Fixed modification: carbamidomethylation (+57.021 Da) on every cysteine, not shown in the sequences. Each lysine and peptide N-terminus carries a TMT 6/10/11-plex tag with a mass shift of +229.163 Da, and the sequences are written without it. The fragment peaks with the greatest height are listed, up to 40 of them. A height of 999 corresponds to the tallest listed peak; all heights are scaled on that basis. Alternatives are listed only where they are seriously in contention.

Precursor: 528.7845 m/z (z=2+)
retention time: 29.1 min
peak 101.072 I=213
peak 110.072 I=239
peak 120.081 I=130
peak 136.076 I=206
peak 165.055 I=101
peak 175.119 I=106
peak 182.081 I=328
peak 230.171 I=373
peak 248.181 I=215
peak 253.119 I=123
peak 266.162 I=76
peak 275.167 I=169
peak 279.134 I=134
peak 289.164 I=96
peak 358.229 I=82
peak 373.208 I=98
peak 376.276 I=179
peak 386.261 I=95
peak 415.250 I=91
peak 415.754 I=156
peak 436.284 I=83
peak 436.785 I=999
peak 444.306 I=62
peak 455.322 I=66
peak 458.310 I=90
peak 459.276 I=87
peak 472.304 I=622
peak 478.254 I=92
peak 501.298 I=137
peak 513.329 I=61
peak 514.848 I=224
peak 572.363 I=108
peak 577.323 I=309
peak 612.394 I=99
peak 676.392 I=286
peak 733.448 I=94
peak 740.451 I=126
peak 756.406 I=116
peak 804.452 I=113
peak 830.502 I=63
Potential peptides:
#1 M[+15.9949]TVVQAY: 99%
Molecular formula: C44[13C]4H78N9[15N]O14S
Explained intensity: 32%
Order taken from the database: M1-T2
Peak identities:
peak 101.072 I=213 (immonium Q)
peak 110.072 I=239 (none)
peak 120.081 I=130 (none)
peak 136.076 I=206 (immonium Y)
peak 165.055 I=101 (none)
peak 175.119 I=106 (none)
peak 182.081 I=328 (y1)
peak 230.171 I=373 (intact tag)
peak 248.181 I=215 (none)
peak 253.119 I=123 (y2)
peak 266.162 I=76 (none)
peak 275.167 I=169 (none)
peak 279.134 I=134 (none)
peak 289.164 I=96 (none)
peak 358.229 I=82 (none)
peak 373.208 I=98 (none)
peak 376.276 I=179 (none)
peak 386.261 I=95 (none)
peak 415.250 I=91 (none)
peak 415.754 I=156 (none)
peak 436.284 I=83 (none)
peak 436.785 I=999 (none)
peak 444.306 I=62 (none)
peak 455.322 I=66 (none)
peak 458.310 I=90 (none)
peak 459.276 I=87 (none)
peak 472.304 I=622 (none)
peak 478.254 I=92 (b2)
peak 501.298 I=137 (none)
peak 513.329 I=61 (none)
peak 514.848 I=224 (none)
peak 572.363 I=108 (none)
peak 577.323 I=309 (b3)
peak 612.394 I=99 (b4-CH4SO)
peak 676.392 I=286 (b4)
peak 733.448 I=94 (none)
peak 740.451 I=126 (b5-CH4SO)
peak 756.406 I=116 (none)
peak 804.452 I=113 (b5)
peak 830.502 I=63 (none)

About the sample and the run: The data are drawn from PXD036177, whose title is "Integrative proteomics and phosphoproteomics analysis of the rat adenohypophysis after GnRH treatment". Sampled organism(s): Rattus norvegicus. Experimental condition: material: adenohypophysis; multiplexed conditions: negative control and GnRH (gonadorelin) treated. Enzyme: trypsin. Fragmentation: HCD; instrument: Q Exactive HF.